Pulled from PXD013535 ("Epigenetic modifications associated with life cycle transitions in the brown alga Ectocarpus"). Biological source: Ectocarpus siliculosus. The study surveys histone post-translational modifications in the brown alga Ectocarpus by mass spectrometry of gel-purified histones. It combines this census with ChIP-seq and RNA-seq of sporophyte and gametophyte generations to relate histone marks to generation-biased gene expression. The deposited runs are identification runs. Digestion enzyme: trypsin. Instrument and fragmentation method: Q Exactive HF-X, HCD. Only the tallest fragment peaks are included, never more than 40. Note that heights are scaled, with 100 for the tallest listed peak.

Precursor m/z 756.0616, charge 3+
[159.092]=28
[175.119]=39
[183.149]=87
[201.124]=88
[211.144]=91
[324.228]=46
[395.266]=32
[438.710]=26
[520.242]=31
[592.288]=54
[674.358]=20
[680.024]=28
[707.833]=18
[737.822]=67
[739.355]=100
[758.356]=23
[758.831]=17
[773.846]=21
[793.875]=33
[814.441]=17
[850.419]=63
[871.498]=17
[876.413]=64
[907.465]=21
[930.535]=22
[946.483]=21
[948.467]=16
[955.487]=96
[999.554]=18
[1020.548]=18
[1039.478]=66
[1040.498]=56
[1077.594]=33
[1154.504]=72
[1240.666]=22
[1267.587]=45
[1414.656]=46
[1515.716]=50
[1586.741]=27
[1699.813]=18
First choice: DIKPILATFLDYHFSC(cam)GLR 99%
Theoretical neutral mass: 2265.1616 Da
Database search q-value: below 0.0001
Species: Ectocarpus siliculosus
Labelled peaks:
[159.092]=28 (unknown)
[175.119]=39 (y1)
[183.149]=87 (int(PI-CO))
[201.124]=88 (a2)
[211.144]=91 (int(PI))
[324.228]=46 (int(PIL))
[395.266]=32 (int(PILA))
[438.710]=26 (y7^2+)
[520.242]=31 (y8^2+)
[592.288]=54 (y5)
[674.358]=20 (unknown)
[680.024]=28 (y17^3+)
[707.833]=18 (y11^2+)
[737.822]=67 (unknown)
[739.355]=100 (y6)
[758.356]=23 (y12^2+)
[758.831]=17 (unknown)
[773.846]=21 (unknown)
[793.875]=33 (y13^2+)
[814.441]=17 (unknown)
[850.419]=63 (y14^2+)
[871.498]=17 (unknown)
[876.413]=64 (y7)
[907.465]=21 (unknown)
[930.535]=22 (unknown)
[946.483]=21 (y16-H2O^2+)
[948.467]=16 (unknown)
[955.487]=96 (y16^2+)
[999.554]=18 (unknown)
[1020.548]=18 (unknown)
[1039.478]=66 (y8)
[1040.498]=56 (unknown)
[1077.594]=33 (unknown)
[1154.504]=72 (y9)
[1240.666]=22 (unknown)
[1267.587]=45 (y10)
[1414.656]=46 (y11)
[1515.716]=50 (y12)
[1586.741]=27 (y13)
[1699.813]=18 (y14)